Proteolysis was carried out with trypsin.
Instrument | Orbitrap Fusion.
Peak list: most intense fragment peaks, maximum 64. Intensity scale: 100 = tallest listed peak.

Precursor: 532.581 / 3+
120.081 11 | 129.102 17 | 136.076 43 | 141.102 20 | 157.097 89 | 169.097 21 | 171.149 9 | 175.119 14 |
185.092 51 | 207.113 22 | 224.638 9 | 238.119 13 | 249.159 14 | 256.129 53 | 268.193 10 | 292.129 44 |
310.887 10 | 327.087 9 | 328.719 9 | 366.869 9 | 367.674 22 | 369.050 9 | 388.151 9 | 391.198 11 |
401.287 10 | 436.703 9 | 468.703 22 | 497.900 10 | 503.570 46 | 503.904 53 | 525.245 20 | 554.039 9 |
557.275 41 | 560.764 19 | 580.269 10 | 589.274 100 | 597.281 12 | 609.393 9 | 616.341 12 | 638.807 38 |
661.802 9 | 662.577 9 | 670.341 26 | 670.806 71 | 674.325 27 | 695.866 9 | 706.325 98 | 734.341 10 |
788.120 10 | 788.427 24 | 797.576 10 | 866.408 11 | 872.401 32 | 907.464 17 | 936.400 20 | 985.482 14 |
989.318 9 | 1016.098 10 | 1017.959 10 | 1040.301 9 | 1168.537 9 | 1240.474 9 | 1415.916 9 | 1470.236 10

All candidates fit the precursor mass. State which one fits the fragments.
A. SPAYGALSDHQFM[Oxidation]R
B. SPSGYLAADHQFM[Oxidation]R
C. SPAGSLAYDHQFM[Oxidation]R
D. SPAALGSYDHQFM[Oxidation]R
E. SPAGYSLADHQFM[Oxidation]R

Choice A, SPAYGALSDHQFM[Oxidation]R.

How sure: 99%
Ions assigned: 175.119 (y_1); 597.281 (y_4); 734.341 (y_5); 367.674 (y_5^2); 936.400 (y_7); 468.703 (y_7^2); 525.245 (y_8^2); 560.764 (y_9^2); 589.274 (y_10^2); 670.806 (y_11^2); 706.325 (y_12^2); 503.570 (y_13^3); 185.092 (b_2); 256.129 (b_3); 670.341 (y_5-64); 872.401 (y_7-64); 436.703 (y_7-64^2); 985.482 (y_8-64); 557.275 (y_10-64^2); 580.269 (y_10-18^2); 638.807 (y_11-64^2); 661.802 (y_11-18^2); 674.325 (y_12-64^2); 238.119 (b_3-18); 157.097 (a_2); 141.102 (internal PA-28); 169.097 (internal PA); 292.129 (internal AYG); 120.081 (Imm-F); 136.076 (Imm-Y); 503.904 (y_13^3 13C)